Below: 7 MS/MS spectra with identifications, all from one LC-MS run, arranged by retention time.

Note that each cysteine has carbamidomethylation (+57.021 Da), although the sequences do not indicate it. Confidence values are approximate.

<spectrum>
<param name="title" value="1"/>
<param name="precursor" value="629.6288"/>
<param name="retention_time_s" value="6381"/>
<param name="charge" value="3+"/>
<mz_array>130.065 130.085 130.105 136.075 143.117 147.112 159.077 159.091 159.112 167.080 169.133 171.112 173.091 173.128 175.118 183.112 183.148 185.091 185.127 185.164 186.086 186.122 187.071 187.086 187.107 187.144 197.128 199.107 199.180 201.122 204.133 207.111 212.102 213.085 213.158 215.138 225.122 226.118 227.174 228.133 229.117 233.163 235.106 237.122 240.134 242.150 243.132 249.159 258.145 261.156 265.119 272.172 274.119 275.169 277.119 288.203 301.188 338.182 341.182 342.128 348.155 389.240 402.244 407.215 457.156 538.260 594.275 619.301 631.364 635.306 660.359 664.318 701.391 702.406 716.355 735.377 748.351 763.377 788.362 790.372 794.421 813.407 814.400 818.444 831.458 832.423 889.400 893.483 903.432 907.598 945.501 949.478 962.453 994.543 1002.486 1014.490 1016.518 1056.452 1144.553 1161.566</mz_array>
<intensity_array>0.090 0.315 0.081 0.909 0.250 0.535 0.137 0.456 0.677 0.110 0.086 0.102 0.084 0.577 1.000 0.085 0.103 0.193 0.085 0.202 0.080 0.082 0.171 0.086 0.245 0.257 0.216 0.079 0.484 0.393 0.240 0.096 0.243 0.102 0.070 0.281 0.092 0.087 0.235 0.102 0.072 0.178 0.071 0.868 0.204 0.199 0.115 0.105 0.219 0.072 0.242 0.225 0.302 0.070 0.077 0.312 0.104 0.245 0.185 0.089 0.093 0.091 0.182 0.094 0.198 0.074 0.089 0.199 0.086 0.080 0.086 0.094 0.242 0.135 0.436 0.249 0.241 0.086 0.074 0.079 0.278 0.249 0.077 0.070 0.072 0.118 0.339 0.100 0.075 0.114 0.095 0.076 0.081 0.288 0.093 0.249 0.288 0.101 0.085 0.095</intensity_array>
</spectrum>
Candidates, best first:
1. SVDWTHFGGSPPSDELR: 99%
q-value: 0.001
Observed mass: 1885.865 Da
What each peak is:
- 175.118: y1
- 159.112: a2
- 159.091: Imm-W
- 716.355: y6
- 288.203: y2
- 813.407: y7
- 1014.490: y10
- 187.107: b2
- 619.301: y5
- 1056.452: b10-H2O

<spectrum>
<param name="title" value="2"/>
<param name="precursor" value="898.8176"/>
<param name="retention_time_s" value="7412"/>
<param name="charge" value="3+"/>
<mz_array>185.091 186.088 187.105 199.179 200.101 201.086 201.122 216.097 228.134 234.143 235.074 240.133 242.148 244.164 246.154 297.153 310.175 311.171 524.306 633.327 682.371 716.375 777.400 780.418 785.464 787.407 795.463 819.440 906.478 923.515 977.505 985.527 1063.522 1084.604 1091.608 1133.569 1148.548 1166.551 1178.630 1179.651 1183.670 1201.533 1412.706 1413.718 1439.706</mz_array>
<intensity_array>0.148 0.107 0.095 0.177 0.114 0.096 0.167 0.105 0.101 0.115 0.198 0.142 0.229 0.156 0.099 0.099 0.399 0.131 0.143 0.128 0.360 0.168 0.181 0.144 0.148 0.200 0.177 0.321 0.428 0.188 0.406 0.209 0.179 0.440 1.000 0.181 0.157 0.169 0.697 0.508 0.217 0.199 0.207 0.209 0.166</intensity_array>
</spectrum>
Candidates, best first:
1. EKISALQSAGVVVSM(+15.99)SPAQLGTTIYK: 90%
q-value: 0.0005
Observed mass: 2693.431 Da
What each peak is:
- 1091.608: y10
- 1178.630: y11
- 1084.604: b11
- 906.478: y8-NH3
- 310.175: y2
- 682.371: y6
- 242.148: int. LQ
- 1183.670: b12
- 1413.718: y13+i
- 985.527: b10
- 1412.706: y13
- 235.074: int. SM(+15.99)
- 923.515: y8
- 795.463: y7
- 201.122: int. IS
- 185.091: int. SP
- 524.306: y4
- 240.133: b2-H2O
- 200.101: int. AQ
- 216.097: int. QS
- 228.134: int. AGV
- 297.153: int. PAQ
- 187.105: int. VS

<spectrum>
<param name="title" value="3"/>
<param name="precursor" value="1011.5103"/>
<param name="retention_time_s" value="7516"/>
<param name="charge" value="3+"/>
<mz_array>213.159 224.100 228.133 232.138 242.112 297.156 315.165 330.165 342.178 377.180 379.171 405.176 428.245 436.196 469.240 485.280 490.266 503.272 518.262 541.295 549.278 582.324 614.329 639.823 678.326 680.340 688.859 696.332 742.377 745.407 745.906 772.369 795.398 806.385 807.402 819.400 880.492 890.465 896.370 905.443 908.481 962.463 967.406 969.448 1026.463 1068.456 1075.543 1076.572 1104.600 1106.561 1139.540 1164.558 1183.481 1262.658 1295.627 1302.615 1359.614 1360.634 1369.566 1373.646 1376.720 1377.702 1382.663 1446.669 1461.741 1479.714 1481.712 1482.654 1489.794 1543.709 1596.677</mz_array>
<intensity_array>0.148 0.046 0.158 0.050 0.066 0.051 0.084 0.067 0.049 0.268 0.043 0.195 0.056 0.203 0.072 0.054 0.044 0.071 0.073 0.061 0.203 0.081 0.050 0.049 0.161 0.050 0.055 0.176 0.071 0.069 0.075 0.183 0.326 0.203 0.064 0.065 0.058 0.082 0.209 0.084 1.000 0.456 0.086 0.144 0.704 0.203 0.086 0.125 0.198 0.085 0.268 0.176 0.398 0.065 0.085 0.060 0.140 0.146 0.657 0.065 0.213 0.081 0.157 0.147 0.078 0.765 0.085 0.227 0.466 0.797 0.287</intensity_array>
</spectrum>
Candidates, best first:
1. VLTSEQHIPVSANLPSGYLGYQELGM(+15.99)GR: 99%
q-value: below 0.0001
Observed mass: 3031.509 Da
What each peak is:
- 908.481: b8
- 1543.709: y14
- 1479.714: y14-CH4SO
- 1026.463: y9
- 1489.794: b14
- 962.463: y9-CH4SO
- 795.398: b7
- 1139.540: y10
- 1376.720: b13
- 806.385: y7
- 436.196: y4
- 549.278: y5
- 1104.600: b10
- 405.176: int. PSGY
- 772.369: y14(2+)
- 678.326: y6
- 228.133: int. NL
- 1382.663: y13-CH4SO
- 213.159: b2
- 1446.669: y13
- 969.448: y8
- 1359.614: y12
- 1075.543: y10-CH4SO
- 1295.627: y12-CH4SO
- 905.443: y8-CH4SO
- 890.465: b8-H2O
- 582.324: int. PVSANL
- 745.906: b14(2+)+i
- 518.262: int. PSGYL
- 469.240: int. PVSAN
- 742.377: y7-CH4SO
- 503.272: b9(2+)
- 745.407: b14(2+)
- 242.112: int. PSG
- 1262.658: b12
- 1302.615: y11
- 880.492: a8
- 688.859: b13(2+)
- 485.280: y5-CH4SO
- 680.340: b13-NH3(2+)
- 614.329: y6-CH4SO
- 232.138: y2
- 224.100: int. PSG-H2O
- 379.171: y3
Another precursor seems to contribute: TVNLNLWDTAGQEEYDR (2+, m/z 1012.47): b3 315.165, y7 896.370, y8 967.406, y9 1068.456, y10 1183.481, y11 1369.566, y12 1482.654

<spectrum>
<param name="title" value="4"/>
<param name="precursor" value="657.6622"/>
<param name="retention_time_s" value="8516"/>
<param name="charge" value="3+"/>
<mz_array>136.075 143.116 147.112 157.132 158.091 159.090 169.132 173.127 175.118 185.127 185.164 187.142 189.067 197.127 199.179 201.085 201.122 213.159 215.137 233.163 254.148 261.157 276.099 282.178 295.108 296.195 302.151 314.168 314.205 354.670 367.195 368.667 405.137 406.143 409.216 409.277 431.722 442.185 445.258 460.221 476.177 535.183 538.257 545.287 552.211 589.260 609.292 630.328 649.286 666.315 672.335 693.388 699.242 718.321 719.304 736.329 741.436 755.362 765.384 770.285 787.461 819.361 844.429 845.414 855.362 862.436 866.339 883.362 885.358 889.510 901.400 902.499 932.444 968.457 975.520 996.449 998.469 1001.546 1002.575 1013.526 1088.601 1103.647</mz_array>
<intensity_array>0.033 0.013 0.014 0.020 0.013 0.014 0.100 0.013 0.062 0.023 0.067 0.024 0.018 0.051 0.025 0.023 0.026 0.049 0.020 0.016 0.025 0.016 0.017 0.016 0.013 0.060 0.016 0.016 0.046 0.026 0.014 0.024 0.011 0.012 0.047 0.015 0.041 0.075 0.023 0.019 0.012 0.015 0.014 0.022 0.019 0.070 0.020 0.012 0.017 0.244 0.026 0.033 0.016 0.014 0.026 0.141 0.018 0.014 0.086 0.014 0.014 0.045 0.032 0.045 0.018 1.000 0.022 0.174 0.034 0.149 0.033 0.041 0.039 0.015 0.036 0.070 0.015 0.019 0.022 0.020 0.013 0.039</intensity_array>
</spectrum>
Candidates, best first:
1. LAM(+15.99)QEFM(+15.99)ILPVGAESFR: 99%
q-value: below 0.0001
Observed mass: 1969.965 Da
What each peak is:
- 862.436: y8
- 666.315: y6
- 883.362: b7
- 736.329: b6
- 169.132: int. PV-CO
- 765.384: y7
- 589.260: b5
- 996.449: b8
- 175.118: y1
- 197.127: int. PV
- 409.216: y3
- 819.361: b7-CH4SO
- 845.414: y8-NH3
- 431.722: y8(2+)
- 932.444: b8-CH4SO
- 975.520: y9
- 844.429: y8-H2O
- 672.335: b6-CH4SO
- 719.304: b6-NH3
- 254.148: int. PVG
- 185.127: b2
- 201.085: int. AE
- 866.339: b7-NH3
- 609.292: y5
- 157.132: a2
- 552.211: int. M(+15.99)QEF
- 460.221: b4
- 855.362: a7
- 276.099: int. M(+15.99)Q
- 649.286: y6-NH3
- 968.457: a8
- 718.321: b6-H2O
- 538.257: y4
- 1088.601: y10
- 295.108: int. FM(+15.99)
- 158.091: y1-NH3
- 476.177: int. AM(+15.99)QE

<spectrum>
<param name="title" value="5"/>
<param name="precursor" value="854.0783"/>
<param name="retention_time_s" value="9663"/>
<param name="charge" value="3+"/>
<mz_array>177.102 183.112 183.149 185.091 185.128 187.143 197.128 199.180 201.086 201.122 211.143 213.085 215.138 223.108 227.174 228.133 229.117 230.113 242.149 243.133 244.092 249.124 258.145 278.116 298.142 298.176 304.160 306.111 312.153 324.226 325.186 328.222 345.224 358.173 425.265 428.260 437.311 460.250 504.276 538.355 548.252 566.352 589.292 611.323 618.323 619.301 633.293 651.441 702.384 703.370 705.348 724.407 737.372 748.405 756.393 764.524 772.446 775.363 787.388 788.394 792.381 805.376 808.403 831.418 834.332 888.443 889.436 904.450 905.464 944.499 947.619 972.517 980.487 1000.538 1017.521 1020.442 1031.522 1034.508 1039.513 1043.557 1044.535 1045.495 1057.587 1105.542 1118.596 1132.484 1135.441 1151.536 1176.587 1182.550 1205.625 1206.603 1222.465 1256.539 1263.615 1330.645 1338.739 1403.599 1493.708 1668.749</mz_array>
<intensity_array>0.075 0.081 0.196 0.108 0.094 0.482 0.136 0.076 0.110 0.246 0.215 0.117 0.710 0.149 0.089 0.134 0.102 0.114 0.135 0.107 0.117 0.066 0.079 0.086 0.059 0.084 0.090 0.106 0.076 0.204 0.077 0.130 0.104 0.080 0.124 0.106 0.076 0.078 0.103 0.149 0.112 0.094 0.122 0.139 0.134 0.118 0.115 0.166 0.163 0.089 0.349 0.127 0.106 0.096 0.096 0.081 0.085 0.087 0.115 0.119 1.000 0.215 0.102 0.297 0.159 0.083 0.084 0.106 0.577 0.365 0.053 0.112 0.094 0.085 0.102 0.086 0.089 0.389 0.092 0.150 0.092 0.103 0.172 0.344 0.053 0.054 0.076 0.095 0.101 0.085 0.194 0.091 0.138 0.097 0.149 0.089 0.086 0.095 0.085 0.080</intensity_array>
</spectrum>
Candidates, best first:
1. RDTM(+15.99)ADGAWDSPALLLELEDAVR: 90%
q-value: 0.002
Observed mass: 2559.213 Da
What each peak is:
- 944.499: y8
- 831.418: y7
- 1057.587: y9
- 702.384: y6
- 834.332: b8
- 1222.465: b11
- 589.292: y5
- 345.224: y3
- 460.250: y4
- 1135.441: b10

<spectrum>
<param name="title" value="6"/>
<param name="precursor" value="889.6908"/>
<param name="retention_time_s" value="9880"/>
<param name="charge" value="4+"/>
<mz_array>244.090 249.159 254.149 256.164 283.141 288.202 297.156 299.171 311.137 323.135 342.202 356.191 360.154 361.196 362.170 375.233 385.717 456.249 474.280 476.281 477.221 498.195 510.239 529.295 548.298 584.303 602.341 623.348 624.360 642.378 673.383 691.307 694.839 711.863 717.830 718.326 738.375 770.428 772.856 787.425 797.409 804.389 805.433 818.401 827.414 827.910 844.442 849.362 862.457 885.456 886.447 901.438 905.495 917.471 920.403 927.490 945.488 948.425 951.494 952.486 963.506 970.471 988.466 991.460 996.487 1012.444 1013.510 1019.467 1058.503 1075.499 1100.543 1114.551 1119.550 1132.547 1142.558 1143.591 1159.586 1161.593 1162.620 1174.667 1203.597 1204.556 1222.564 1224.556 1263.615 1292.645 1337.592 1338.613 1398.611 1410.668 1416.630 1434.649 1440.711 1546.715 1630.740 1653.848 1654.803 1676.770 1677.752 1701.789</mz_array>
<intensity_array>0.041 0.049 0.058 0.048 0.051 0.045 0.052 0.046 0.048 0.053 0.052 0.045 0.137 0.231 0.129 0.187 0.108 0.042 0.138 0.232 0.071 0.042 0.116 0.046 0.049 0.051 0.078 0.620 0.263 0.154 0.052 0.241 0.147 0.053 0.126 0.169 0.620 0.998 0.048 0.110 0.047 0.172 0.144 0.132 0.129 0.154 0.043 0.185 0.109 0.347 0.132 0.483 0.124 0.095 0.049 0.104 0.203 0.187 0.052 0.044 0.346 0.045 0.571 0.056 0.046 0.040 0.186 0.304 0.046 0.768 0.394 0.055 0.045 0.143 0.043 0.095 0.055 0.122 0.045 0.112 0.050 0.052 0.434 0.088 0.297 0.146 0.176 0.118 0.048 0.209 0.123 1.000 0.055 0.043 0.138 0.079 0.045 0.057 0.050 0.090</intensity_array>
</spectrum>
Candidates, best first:
1. EKGTLLYGTPTMFVDILNQPDFSSYDFTSIR: 99%
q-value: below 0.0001
Observed mass: 3554.734 Da
What each peak is:
- 1434.649: y12
- 1075.499: y9
- 623.348: y5
- 738.375: y6
- 988.466: y8
- 901.438: y7
- 1222.564: y10
- 963.506: b9
- 624.360: b6-H2O
- 691.307: int. PTMFVD
- 476.281: y4
- 945.488: b9-H2O
- 375.233: y3
- 1337.592: y11
- 718.326: y12(2+)+i
- 827.910: b15(2+)+i
- 642.378: b6
- 1292.645: b12
- 805.433: b7
- 1132.547: y19(2+)
- 360.154: int. PDF
- 818.401: b15-H2O(2+)
- 827.414: b15(2+)
- 362.170: int. FVD
- 717.830: y12(2+)
- 1416.630: y12-H2O
- 1161.593: b11
- 1338.613: y23-H2O(2+)
- 787.425: b7-H2O
- 862.457: b8
- 1143.591: b11-H2O
- 1676.770: y14
- 342.202: int. DIL
- 297.156: b3-H2O
- 1204.556: y10-H2O
- 772.856: y13-H2O(2+)
- 529.295: b5
- 356.191: int. LNQ
- 970.471: y8-H2O
- 288.202: y2
- 844.442: b8-H2O

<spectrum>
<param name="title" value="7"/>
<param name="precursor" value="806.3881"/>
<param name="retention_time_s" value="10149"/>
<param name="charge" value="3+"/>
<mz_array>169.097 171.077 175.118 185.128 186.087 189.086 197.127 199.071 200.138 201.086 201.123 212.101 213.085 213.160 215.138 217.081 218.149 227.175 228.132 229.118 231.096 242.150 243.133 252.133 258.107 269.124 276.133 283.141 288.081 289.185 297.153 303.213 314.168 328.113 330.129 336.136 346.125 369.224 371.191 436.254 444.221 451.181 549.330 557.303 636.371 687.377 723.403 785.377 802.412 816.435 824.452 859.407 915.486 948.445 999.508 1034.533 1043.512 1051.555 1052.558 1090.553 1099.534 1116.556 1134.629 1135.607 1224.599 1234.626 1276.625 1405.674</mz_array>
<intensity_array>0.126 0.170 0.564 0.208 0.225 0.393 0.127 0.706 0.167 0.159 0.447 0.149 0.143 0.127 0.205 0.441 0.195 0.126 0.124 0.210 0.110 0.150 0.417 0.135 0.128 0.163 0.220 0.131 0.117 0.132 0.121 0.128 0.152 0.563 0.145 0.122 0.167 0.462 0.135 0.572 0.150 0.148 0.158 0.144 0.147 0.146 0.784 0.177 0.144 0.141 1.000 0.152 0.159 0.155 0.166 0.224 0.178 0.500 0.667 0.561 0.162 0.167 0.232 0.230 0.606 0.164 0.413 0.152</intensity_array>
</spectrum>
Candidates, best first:
1. GQTAYDIALEMGDDLTSSLFAAK: 90%
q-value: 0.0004
Observed mass: 2416.142 Da
What each peak is:
- 824.452: y8
- 723.403: y7
- 1052.558: y10
- 1224.599: y12
- 436.254: y4
- 201.123: y2-NH3
- 186.087: b2
- 1034.533: y10-H2O
- 218.149: y2
- 200.138: y2-H2O
- 269.124: b3-H2O
- 549.330: y5
- 314.168: int. ALE
- 451.181: int. TAYD
- 636.371: y6
- 289.185: y3
- 288.081: int. GDD

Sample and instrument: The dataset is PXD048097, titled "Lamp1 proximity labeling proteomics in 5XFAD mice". Material from Mus musculus was analysed. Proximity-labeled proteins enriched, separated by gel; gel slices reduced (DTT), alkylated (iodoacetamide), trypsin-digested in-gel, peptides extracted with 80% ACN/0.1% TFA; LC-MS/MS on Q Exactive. Sample conditions: treatment: proximity labeling with Lamp1 bait. Proteins were cut into peptides with trypsin. Data were collected with HCD fragmentation on Q Exactive.